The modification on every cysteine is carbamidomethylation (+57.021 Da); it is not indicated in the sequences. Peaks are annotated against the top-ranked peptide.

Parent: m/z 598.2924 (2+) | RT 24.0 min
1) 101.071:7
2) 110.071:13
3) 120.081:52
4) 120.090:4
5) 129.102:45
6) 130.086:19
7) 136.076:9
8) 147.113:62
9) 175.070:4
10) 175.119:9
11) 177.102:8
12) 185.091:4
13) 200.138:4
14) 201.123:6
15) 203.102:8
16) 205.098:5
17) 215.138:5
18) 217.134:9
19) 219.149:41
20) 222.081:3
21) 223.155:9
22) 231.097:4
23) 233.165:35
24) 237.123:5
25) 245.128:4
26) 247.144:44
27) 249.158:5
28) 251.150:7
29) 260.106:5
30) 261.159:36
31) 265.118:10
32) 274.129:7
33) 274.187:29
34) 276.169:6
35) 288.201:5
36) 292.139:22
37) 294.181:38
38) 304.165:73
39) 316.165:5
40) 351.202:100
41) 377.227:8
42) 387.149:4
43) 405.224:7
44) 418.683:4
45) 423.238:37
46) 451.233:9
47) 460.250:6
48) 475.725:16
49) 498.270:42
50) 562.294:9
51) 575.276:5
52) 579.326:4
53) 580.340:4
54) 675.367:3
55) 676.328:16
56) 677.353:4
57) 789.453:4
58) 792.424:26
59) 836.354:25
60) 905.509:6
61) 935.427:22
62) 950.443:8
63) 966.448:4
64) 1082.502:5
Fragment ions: 175.119 (y1+ +R); 274.187 (y2+ +V); 460.250 (y4+ +AD); 575.276 (y5+ +D); 676.328 (y6+ +T); 836.354 (y7+ +C); 418.683 (y7++); 935.427 (y8+ +V); 1082.502 (y9+ +F); 261.159 (b2+ +IF); 233.165 (a2+); 120.081 (imm(F))
First choice: IFVCTDADVR
Estimated confidence: 0.99
Also possible: none close
Modified residues: only the fixed ones | Precursor mass error: -0.1 ppm | Taxon: Arabidopsis thaliana | Residues whose order the peaks leave open: A7-D8
Probably co-isolated: GPHIPNTSFVK [z=2] - 147.113 (y1+); 292.139 (b3+); 405.224 (b4+); 792.424 (y7+); 905.509 (y8+)

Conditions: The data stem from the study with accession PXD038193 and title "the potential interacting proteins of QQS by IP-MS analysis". Species: Arabidopsis thaliana. Digestion protease: trypsin. Instrument used: LTQ. Fragmentation used: HCD.